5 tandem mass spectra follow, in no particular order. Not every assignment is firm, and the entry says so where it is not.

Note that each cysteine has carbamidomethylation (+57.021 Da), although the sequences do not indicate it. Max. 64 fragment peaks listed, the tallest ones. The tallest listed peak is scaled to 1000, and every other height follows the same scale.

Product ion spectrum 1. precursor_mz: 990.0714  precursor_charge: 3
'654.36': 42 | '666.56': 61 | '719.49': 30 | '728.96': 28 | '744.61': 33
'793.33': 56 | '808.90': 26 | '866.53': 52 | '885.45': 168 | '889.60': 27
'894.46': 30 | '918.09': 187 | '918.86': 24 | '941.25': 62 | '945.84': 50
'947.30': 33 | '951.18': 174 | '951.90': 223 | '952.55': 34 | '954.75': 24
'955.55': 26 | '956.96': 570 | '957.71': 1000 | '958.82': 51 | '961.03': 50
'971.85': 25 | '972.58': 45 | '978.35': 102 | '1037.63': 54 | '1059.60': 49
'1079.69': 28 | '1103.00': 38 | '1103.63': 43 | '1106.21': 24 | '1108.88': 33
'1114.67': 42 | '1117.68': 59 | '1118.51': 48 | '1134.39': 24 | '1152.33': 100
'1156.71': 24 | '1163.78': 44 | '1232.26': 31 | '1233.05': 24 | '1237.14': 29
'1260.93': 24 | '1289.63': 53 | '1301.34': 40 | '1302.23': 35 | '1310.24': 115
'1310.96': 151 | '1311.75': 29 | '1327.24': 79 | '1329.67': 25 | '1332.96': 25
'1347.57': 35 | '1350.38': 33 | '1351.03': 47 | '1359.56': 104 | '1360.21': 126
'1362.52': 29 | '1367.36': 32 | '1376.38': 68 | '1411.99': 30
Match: HIVSNDSSDS(+79.97)DDEAQGPKGTENEEAEK
Confidence: 0.65
Could also be: HIVSNDSS(+79.97)DSDDEAQGPKGTENEEAEK (0.25); HIVSNDS(+79.97)SDSDDEAQGPKGTENEEAEK (0.05)
These differ only in where the modification sits.
Peaks accounted for (first sequence):
'654.36': 42 none | '666.56': 61 none | '719.49': 30 none | '728.96': 28 none | '744.61': 33 none
'793.33': 56 none | '808.90': 26 y15++ | '866.53': 52 y16++ | '885.45': 168 none | '889.60': 27 none
'894.46': 30 none | '918.09': 187 b17++ | '918.86': 24 none | '941.25': 62 none | '945.84': 50 none
'947.30': 33 none | '951.18': 174 none | '951.90': 223 none | '952.55': 34 none | '954.75': 24 none
'955.55': 26 b9 | '956.96': 570 none | '957.71': 1000 p-H3PO4+++ | '958.82': 51 none | '961.03': 50 none
'971.85': 25 none | '972.58': 45 none | '978.35': 102 none | '1037.63': 54 none | '1059.60': 49 none
'1079.69': 28 none | '1103.00': 38 none | '1103.63': 43 none | '1106.21': 24 none | '1108.88': 33 none
'1114.67': 42 none | '1117.68': 59 none | '1118.51': 48 none | '1134.39': 24 y10 | '1152.33': 100 y21++
'1156.71': 24 none | '1163.78': 44 none | '1232.26': 31 none | '1233.05': 24 none | '1237.14': 29 none
'1260.93': 24 none | '1289.63': 53 none | '1301.34': 40 none | '1302.23': 35 none | '1310.24': 115 y24++
'1310.96': 151 none | '1311.75': 29 none | '1327.24': 79 none | '1329.67': 25 none | '1332.96': 25 none
'1347.57': 35 none | '1350.38': 33 none | '1351.03': 47 none | '1359.56': 104 y25++ | '1360.21': 126 none
'1362.52': 29 b26-H3PO4++ | '1367.36': 32 none | '1376.38': 68 none | '1411.99': 30 none

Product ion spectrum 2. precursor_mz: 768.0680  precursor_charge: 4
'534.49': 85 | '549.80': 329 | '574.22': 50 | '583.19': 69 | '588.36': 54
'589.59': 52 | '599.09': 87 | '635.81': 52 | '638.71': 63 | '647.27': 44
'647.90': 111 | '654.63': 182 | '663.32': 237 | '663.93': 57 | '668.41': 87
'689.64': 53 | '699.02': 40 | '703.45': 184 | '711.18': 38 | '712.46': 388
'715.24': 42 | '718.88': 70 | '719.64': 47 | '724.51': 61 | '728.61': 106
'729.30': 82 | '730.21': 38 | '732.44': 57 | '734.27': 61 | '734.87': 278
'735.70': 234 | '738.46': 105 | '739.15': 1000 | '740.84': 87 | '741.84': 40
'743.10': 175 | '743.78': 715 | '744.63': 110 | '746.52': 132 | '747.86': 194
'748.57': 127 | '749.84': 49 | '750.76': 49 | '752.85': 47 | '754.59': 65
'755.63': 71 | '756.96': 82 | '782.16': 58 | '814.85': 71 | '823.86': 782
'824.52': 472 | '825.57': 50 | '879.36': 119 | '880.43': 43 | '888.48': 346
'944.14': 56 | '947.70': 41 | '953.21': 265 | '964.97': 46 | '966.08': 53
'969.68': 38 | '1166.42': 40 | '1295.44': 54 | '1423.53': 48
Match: KPENPSES(+79.97)DTEEPTICGPTQDDFHMK
Confidence: 0.55
Could also be: KPENPS(+79.97)ESDTEEPTICGPTQDDFHMK (0.30)
These differ only in where the modification sits.
Peaks accounted for (first sequence):
'534.49': 85 b10-H3PO4++ | '549.80': 329 y14+++ | '574.22': 50 none | '583.19': 69 b10++ | '588.36': 54 y10++
'589.59': 52 none | '599.09': 87 b11-H3PO4++ | '635.81': 52 none | '638.71': 63 none | '647.27': 44 none
'647.90': 111 b11++ | '654.63': 182 none | '663.32': 237 b12-H3PO4++ | '663.93': 57 none | '668.41': 87 y11++
'689.64': 53 none | '699.02': 40 none | '703.45': 184 none | '711.18': 38 none | '712.46': 388 b12++
'715.24': 42 none | '718.88': 70 none | '719.64': 47 none | '724.51': 61 none | '728.61': 106 none
'729.30': 82 none | '730.21': 38 none | '732.44': 57 none | '734.27': 61 none | '734.87': 278 none
'735.70': 234 none | '738.46': 105 none | '739.15': 1000 none | '740.84': 87 none | '741.84': 40 none
'743.10': 175 none | '743.78': 715 p-H3PO4++++ | '744.63': 110 none | '746.52': 132 none | '747.86': 194 none
'748.57': 127 none | '749.84': 49 none | '750.76': 49 none | '752.85': 47 none | '754.59': 65 none
'755.63': 71 none | '756.96': 82 none | '782.16': 58 none | '814.85': 71 none | '823.86': 782 y14++
'824.52': 472 none | '825.57': 50 none | '879.36': 119 y15-H2O++ | '880.43': 43 none | '888.48': 346 y15++
'944.14': 56 none | '947.70': 41 none | '953.21': 265 y16++ | '964.97': 46 none | '966.08': 53 none
'969.68': 38 none | '1166.42': 40 none | '1295.44': 54 none | '1423.53': 48 b12

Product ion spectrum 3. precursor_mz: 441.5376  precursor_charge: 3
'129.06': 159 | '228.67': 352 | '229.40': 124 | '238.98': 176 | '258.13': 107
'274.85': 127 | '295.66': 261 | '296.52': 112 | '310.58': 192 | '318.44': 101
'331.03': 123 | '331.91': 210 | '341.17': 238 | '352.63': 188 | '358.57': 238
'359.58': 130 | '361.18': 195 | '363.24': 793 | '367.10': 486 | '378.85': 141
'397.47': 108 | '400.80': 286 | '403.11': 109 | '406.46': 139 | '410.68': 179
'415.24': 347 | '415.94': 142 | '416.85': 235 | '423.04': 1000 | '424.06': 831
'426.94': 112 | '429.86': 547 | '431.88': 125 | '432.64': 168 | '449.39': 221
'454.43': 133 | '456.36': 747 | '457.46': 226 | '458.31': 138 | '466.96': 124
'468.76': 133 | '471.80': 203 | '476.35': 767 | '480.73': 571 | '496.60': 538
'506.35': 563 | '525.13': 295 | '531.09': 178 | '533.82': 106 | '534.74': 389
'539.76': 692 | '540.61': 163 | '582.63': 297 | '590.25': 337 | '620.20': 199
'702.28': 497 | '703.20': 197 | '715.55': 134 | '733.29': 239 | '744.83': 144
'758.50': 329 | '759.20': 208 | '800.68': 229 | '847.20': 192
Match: S(+79.97)HSLDLNISEK
Confidence: 0.60
Could also be: SHS(+79.97)LDLNISEK (0.30)
These differ only in where the modification sits.
Peaks accounted for (first sequence):
'129.06': 159 none | '228.67': 352 none | '229.40': 124 none | '238.98': 176 none | '258.13': 107 y2-H2O
'274.85': 127 none | '295.66': 261 y5++ | '296.52': 112 none | '310.58': 192 b5++ | '318.44': 101 b6-H3PO4++
'331.03': 123 none | '331.91': 210 none | '341.17': 238 none | '352.63': 188 none | '358.57': 238 none
'359.58': 130 none | '361.18': 195 none | '363.24': 793 y3 | '367.10': 486 b6++ | '378.85': 141 none
'397.47': 108 none | '400.80': 286 none | '403.11': 109 none | '406.46': 139 none | '410.68': 179 none
'415.24': 347 none | '415.94': 142 none | '416.85': 235 none | '423.04': 1000 none | '424.06': 831 none
'426.94': 112 none | '429.86': 547 none | '431.88': 125 b8-H3PO4++ | '432.64': 168 none | '449.39': 221 none
'454.43': 133 none | '456.36': 747 none | '457.46': 226 none | '458.31': 138 none | '466.96': 124 none
'468.76': 133 none | '471.80': 203 none | '476.35': 767 y4 | '480.73': 571 b8++ | '496.60': 538 none
'506.35': 563 none | '525.13': 295 none | '531.09': 178 none | '533.82': 106 none | '534.74': 389 none
'539.76': 692 b10-H3PO4++ | '540.61': 163 none | '582.63': 297 none | '590.25': 337 y5 | '620.20': 199 b5
'702.28': 497 none | '703.20': 197 none | '715.55': 134 none | '733.29': 239 b6 | '744.83': 144 none
'758.50': 329 none | '759.20': 208 none | '800.68': 229 none | '847.20': 192 none

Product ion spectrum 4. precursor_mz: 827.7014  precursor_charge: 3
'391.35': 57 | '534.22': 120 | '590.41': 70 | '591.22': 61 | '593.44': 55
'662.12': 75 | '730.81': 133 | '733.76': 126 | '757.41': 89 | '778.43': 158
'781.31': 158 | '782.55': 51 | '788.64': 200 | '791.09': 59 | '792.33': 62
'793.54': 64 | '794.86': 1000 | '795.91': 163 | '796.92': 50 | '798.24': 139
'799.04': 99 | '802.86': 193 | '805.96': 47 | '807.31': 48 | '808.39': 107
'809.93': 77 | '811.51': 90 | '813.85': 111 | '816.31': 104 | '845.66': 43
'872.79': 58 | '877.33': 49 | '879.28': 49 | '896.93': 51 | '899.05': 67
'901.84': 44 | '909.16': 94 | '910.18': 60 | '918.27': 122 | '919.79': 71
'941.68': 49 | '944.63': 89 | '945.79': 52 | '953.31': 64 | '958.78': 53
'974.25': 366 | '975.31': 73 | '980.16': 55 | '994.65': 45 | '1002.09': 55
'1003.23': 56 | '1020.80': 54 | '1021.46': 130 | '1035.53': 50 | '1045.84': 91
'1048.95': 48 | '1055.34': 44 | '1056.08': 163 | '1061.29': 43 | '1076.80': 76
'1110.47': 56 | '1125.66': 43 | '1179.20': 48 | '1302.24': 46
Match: (+42.01)-SLQYGAEETPLAGSY(+79.97)GAADSFPK
Confidence: 0.50
Could also be: (+42.01)-SLQYGAEETPLAGS(+79.97)YGAADSFPK (0.45)
These differ only in where the modification sits.
Peaks accounted for (first sequence):
'391.35': 57 y3 | '534.22': 120 b4 | '590.41': 70 y11++ | '591.22': 61 none | '593.44': 55 y5
'662.12': 75 none | '730.81': 133 y14++ | '733.76': 126 none | '757.41': 89 none | '778.43': 158 none
'781.31': 158 y15++ | '782.55': 51 none | '788.64': 200 none | '791.09': 59 none | '792.33': 62 y8
'793.54': 64 none | '794.86': 1000 none | '795.91': 163 none | '796.92': 50 none | '798.24': 139 none
'799.04': 99 none | '802.86': 193 none | '805.96': 47 none | '807.31': 48 none | '808.39': 107 none
'809.93': 77 none | '811.51': 90 none | '813.85': 111 none | '816.31': 104 none | '845.66': 43 none
'872.79': 58 none | '877.33': 49 none | '879.28': 49 none | '896.93': 51 none | '899.05': 67 none
'901.84': 44 none | '909.16': 94 none | '910.18': 60 none | '918.27': 122 none | '919.79': 71 none
'941.68': 49 none | '944.63': 89 none | '945.79': 52 none | '953.31': 64 none | '958.78': 53 none
'974.25': 366 y19++ | '975.31': 73 none | '980.16': 55 none | '994.65': 45 none | '1002.09': 55 none
'1003.23': 56 none | '1020.80': 54 none | '1021.46': 130 b9 | '1035.53': 50 y9 | '1045.84': 91 b20++
'1048.95': 48 none | '1055.34': 44 none | '1056.08': 163 y20++ | '1061.29': 43 none | '1076.80': 76 none
'1110.47': 56 none | '1125.66': 43 none | '1179.20': 48 none | '1302.24': 46 none

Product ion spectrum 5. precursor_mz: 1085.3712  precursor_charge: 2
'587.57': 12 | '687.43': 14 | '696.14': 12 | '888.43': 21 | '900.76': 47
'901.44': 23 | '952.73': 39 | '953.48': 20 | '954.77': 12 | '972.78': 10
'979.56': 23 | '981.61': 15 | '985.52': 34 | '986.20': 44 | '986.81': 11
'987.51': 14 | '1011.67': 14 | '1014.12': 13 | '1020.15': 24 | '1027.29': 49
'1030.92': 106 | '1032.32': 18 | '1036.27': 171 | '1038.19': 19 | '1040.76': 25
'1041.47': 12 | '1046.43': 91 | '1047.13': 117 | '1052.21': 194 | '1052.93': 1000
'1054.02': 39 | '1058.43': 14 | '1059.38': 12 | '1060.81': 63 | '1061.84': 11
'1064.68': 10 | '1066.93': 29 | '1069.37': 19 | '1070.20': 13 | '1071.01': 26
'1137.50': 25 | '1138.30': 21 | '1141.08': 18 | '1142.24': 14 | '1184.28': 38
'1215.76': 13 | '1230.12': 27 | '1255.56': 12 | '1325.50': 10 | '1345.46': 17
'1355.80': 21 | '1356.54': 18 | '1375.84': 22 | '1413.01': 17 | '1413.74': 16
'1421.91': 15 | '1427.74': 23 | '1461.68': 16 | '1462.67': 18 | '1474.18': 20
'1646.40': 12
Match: YAALS(+79.97)VDGEDEDEGDDCTE
Confidence: 0.90
Peaks accounted for:
'587.57': 12 none | '687.43': 14 none | '696.14': 12 none | '888.43': 21 b9-H3PO4 | '900.76': 47 none
'901.44': 23 none | '952.73': 39 none | '953.48': 20 none | '954.77': 12 none | '972.78': 10 none
'979.56': 23 none | '981.61': 15 none | '985.52': 34 none | '986.20': 44 b9 | '986.81': 11 none
'987.51': 14 none | '1011.67': 14 none | '1014.12': 13 none | '1020.15': 24 none | '1027.29': 49 none
'1030.92': 106 none | '1032.32': 18 none | '1036.27': 171 p-H3PO4++ | '1038.19': 19 none | '1040.76': 25 none
'1041.47': 12 none | '1046.43': 91 none | '1047.13': 117 none | '1052.21': 194 none | '1052.93': 1000 none
'1054.02': 39 none | '1058.43': 14 none | '1059.38': 12 none | '1060.81': 63 none | '1061.84': 11 none
'1064.68': 10 none | '1066.93': 29 none | '1069.37': 19 none | '1070.20': 13 none | '1071.01': 26 none
'1137.50': 25 none | '1138.30': 21 none | '1141.08': 18 none | '1142.24': 14 none | '1184.28': 38 y10
'1215.76': 13 none | '1230.12': 27 b11 | '1255.56': 12 none | '1325.50': 10 none | '1345.46': 17 none
'1355.80': 21 none | '1356.54': 18 none | '1375.84': 22 none | '1413.01': 17 none | '1413.74': 16 none
'1421.91': 15 none | '1427.74': 23 none | '1461.68': 16 none | '1462.67': 18 none | '1474.18': 20 b13
'1646.40': 12 none

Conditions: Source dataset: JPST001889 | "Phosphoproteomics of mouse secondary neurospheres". The specimen is from Mus musculus. The study asks whether chitinase-like protein 3 (CHIL3), secreted by endothelial colony-forming cells, acts as a niche factor for neural stem cells. Mouse secondary neurospheres were cultured with recombinant CHIL3 or with control medium plus FGF-2 and EGF for 3 or 7 days, and their phosphoproteomes were compared by label-free nanoLC-MS/MS. The digestion used trypsin. For these measurements the instrument was LTQ Orbitrap. Low-resolution MS/MS; allow 0.5 m/z on fragment masses.